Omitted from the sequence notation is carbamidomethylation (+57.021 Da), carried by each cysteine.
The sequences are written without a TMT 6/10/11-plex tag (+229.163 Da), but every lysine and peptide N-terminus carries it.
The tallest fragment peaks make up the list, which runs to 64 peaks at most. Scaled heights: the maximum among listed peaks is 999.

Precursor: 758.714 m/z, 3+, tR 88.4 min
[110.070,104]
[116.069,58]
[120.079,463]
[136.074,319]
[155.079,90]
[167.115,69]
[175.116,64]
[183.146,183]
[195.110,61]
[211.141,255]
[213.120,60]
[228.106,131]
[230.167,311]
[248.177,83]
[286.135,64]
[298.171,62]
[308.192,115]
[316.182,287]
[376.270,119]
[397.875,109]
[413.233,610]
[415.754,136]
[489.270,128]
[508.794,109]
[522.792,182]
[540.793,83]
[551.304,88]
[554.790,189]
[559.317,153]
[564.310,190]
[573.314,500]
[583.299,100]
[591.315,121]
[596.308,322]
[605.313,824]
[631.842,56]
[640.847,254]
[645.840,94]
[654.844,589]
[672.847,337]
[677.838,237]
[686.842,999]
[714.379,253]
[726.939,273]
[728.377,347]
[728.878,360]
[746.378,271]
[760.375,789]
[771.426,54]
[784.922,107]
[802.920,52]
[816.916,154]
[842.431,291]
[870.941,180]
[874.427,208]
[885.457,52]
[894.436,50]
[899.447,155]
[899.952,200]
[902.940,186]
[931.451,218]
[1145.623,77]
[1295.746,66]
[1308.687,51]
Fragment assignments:
316.182,y3 +PLS
413.233,y4 +P
415.754,b4++
489.270,b5++ +M[+15.9949]
554.790,b6++ +M
605.313,b7++ +T
686.842,b8++ +Y
760.375,b9++ +F
816.916,b10++ +L
874.427,b11++ +N[+0.9840]
902.940,b12++ +G
931.451,b13++ +G
298.171,y3-H2O
1145.623,b7-CH4SO
596.308,b7-H2O++
1308.687,b8-CH4SO
677.838,b8-H2O++
155.079,int. GP
167.115,int. PP-CO
183.146,int. PL-CO
195.110,int. PP
211.141,int. PL
286.135,int. LN[+0.9840]G
308.192,int. PPL
120.079,Imm-F
136.074,Imm-Y
230.167,whole tag
Peptide matches:
* GKGEM[+15.9949]MTYFLN[+0.9840]GGPPLS (95%)
Chemical formula: C96[13C]8H162N20[15N]2O30S2 | Theoretical neutral mass: 2273.1478 Da | Bond coverage: 11 of 16 | Protein: Adenylate cyclase type 5 (Adcy5, P84309) | Position in protein: 1246-1262 | Measured neutral mass: 2273.120 Da | Order not fixed by the main ion series: G1-E4, P15-S17

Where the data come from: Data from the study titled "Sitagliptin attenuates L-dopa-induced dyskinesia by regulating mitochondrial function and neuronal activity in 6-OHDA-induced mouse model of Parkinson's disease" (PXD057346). In terms of species, the sample is from Mus musculus. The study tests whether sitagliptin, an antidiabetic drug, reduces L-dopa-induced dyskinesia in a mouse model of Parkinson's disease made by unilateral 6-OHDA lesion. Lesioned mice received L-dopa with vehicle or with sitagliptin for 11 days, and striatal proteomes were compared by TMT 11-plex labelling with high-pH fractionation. Sample conditions: run type: fraction series; material: striatum; mixed conditions: vehicle + L-dopa and sitagliptin + L-dopa; fraction: fraction 05. Digested with trypsin. Run on Orbitrap Exploris 240, fragmented with HCD.